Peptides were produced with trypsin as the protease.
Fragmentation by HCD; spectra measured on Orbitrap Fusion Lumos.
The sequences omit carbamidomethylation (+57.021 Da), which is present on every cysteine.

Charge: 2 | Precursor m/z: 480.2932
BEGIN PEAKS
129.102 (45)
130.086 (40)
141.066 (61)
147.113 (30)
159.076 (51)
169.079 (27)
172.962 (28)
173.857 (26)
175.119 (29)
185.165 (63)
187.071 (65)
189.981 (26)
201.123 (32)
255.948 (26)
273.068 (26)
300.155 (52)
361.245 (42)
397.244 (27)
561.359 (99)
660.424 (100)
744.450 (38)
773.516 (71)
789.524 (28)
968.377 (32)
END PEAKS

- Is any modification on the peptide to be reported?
  No, there is none to report.

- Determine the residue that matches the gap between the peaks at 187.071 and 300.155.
  The distance between the peaks is 113.084, which fits the residue mass of leucine or isoleucine (L/I), 113.084.

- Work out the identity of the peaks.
  147.113: y1 +K
361.245: y3 +TI
561.359: y5 +TV
660.424: y6 +V
773.516: y7 +L
187.071: b2 +GE
300.155: b3 +L
129.102: y1-H2O
130.086: y1-NH3
159.076: a2
201.123: int. VT

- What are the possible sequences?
  GELVTVTIK
Confidence in the match: high, 99%

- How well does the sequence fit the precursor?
  The m/z calculates to 480.2922, so the error is +2.0 ppm.

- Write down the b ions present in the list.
  b2 and b3.

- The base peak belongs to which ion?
  For m/z 660.424, the assignment is y6: the last 6 residues (VTVTIK), charge 1+.